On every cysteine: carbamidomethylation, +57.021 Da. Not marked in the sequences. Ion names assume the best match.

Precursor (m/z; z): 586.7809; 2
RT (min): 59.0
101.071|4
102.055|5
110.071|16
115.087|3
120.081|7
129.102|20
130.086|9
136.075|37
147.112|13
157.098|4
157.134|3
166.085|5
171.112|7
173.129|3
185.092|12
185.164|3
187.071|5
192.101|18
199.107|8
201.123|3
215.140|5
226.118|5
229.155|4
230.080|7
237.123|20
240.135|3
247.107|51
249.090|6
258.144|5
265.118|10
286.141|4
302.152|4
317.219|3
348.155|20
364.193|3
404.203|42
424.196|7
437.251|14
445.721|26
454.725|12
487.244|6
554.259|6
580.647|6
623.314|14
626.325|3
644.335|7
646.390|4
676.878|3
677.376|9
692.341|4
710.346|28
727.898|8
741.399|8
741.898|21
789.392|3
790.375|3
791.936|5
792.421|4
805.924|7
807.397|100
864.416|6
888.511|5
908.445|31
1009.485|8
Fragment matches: immonium E at 102.06, immonium Y at 136.08, int(PS-CO) at 157.10, int(TP-CO) at 171.11, int(PS) at 185.09, int(GE) at 187.07, int(TP) at 199.11, a2 at 237.12, b2-H2O at 247.11, b2 at 265.12, int(TPS) at 286.14, b3-H2O at 348.16, y7(2+) at 404.20, y3 at 437.25, y8-H2O(2+) at 445.72, y8(2+) at 454.73, b9-H2O(2+) at 487.24, y5 at 623.31, int(PSGEVR) at 626.33, y6-H2O at 692.34, y6 at 710.35, y7-H2O at 789.39, y7-NH3 at 790.38, y7 at 807.40, y8 at 908.45, y9 at 1009.49
Proposed peptides:
1. YTTPSGEVRY (high, 99%)
Modifications: none; Precursor mass error: -3.2 ppm; Matched intensity: 65%; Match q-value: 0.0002; Precursor neutral mass: 1171.547 Da; Cleavage: one end was not made by the enzyme; Order not shown by the fragments: G6-E7, V8-Y10

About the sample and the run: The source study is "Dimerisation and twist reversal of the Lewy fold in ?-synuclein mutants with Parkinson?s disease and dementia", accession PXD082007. Sample source (organism): Homo sapiens. Sample conditions: material: brain; extract: sarkosyl-insoluble fraction; method: label-free LC-MS/MS, Q Exactive Plus. The digesting enzyme was trypsin. Peptides were fragmented with HCD.